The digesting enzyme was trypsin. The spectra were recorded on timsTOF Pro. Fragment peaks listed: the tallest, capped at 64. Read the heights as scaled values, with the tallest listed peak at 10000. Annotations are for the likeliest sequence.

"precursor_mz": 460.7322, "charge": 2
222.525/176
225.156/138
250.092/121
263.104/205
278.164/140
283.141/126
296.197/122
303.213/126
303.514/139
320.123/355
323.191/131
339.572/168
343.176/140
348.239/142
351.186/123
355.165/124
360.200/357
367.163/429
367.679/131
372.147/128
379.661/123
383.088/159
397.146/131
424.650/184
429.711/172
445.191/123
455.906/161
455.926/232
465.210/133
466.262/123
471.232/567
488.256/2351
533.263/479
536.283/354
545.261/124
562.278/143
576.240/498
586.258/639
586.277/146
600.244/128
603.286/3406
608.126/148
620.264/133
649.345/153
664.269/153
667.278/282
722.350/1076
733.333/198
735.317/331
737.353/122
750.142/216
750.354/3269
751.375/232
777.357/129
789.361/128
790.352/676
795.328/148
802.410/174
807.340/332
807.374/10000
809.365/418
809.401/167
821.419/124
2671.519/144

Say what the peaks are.
360.200 y3 +QGR, 488.256 y4 +Q, 603.286 y5 +D, 750.354 y6 +F, 807.374 y7 +G, 343.176 y3-NH3, 471.232 y4-NH3, 586.258 y5-NH3, 733.333 y6-NH3, 367.163 y6-NH3 2+, 789.361 y7-H2O, 790.352 y7-NH3, 263.104 int. FD, 320.123 int. GFD

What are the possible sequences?
IGFDQQGR (very strong)